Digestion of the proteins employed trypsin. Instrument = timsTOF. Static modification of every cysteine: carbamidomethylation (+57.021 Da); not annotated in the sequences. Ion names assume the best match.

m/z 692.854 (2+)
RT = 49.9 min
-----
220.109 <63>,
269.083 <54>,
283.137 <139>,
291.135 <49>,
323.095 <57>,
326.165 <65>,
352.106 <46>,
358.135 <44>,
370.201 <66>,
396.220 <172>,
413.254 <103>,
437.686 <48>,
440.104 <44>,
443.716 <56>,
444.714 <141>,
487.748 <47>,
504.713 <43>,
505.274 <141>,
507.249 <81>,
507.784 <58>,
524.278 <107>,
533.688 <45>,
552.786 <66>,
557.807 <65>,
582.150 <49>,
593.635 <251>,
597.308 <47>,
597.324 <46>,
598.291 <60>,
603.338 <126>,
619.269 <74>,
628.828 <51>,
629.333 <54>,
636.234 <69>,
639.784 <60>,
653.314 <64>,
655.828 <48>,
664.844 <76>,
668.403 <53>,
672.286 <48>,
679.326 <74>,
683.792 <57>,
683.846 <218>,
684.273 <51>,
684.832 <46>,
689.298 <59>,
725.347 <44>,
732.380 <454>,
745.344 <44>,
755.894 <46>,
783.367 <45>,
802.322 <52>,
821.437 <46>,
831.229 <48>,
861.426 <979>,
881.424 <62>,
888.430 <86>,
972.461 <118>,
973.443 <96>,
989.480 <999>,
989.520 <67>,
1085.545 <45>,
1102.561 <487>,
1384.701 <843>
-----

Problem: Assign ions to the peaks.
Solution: 283.137 b3, 396.220 b4, 507.249 b5-17, 524.278 b5, 603.338 y5, 653.314 b6, 655.828 y11-17^2, 683.846 precursor-18^2, 732.380 y6, 861.426 y7, 881.424 b8, 972.461 y8-17, 989.480 y8, 1085.545 y9-17, 1102.561 y9

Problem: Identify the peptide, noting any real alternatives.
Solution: GPQLQEEVESLR (0.99)

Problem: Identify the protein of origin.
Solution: Unconventional myosin-Vb (MYO5B, A0A3Q1MKF2), residues 974 to 985.

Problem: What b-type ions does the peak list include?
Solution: b3, b4, b5, b6 and b8.

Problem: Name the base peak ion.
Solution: Ion: y8. m/z: 989.480. Corresponds to the last 8 residues (QEEVESLR), charge 1+.

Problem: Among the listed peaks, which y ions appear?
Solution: y5, y6, y7, y8 and y9.